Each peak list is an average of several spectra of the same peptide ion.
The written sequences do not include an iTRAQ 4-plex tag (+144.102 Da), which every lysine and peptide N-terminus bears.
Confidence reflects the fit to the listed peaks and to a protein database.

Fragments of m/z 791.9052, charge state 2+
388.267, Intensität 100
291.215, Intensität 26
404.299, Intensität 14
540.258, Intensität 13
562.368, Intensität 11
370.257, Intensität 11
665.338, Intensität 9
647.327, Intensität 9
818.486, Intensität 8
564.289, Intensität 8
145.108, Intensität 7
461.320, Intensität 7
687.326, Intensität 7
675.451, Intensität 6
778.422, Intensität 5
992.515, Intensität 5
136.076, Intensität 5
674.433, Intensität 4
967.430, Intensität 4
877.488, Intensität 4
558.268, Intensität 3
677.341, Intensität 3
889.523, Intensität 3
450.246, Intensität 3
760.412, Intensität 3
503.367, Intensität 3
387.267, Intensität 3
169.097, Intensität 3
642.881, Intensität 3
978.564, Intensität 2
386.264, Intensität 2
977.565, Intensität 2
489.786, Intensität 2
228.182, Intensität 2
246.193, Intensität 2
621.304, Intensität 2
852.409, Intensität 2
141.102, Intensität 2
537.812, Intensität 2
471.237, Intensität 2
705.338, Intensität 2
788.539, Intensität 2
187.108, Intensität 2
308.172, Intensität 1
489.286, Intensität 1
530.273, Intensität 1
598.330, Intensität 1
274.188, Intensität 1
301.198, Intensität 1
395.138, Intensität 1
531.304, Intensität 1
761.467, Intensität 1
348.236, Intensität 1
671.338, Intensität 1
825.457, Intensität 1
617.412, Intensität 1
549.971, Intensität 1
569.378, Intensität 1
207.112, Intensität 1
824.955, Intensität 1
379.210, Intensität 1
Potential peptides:
* YYSFFDLDPK (prob. 0.99)
Intensity explained: 56% | Bonds covered: 8 of 9 | Order taken from the database: L7-D8
Marked peaks:
m/z 388.27: y2
m/z 291.22: y1
m/z 540.26: b3-H2O
m/z 370.26: y2-H2O
m/z 145.11: cleaved tag
m/z 687.33: b4-H2O
m/z 136.08: imm. Y
m/z 967.43: b6
m/z 558.27: b3
m/z 677.34: a4
m/z 852.41: b5
m/z 471.24: b2
m/z 705.34: b4
m/z 308.17: b1
m/z 530.27: a3
m/z 274.19: y1-NH3

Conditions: Biological source: Plasmodium falciparum. Fragmented by HCD.